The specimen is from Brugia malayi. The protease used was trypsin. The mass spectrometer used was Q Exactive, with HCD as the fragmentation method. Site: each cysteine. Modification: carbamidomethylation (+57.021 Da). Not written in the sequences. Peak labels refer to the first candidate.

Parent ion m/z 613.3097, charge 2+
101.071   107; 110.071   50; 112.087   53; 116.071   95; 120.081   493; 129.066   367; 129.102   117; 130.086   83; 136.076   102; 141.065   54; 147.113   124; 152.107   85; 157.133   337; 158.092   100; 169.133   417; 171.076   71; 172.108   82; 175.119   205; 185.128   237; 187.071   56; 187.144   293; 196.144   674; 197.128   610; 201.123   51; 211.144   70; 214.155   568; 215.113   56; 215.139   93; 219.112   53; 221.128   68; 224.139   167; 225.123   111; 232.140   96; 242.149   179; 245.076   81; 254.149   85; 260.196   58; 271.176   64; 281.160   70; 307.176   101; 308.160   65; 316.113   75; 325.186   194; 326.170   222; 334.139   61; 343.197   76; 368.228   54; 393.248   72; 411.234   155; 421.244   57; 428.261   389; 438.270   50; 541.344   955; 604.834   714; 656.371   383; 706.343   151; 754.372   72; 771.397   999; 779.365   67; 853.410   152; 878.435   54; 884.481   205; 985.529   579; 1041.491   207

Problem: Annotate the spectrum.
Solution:
ion	m/z
imm(F)	120.081
y1-18	129.102
y1-17	130.086
y1	147.113
a2	157.133
b2	185.128
b3-18	254.149
y2	260.196
b7	706.343
y7	853.410
y9	1041.491

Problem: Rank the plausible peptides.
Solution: {"LASTFADEMLK": 0.99}

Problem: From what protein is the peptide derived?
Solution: 2-amino-3-ketobutyrate coenzyme A ligase, mitochondrial (Bm5998, A0A0H5SC40), residues 361 to 371.

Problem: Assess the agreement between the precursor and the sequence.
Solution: Against the calculated m/z of 613.3103, the error is -1.0 ppm.

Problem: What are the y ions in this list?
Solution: y1, y2, y7 and y9.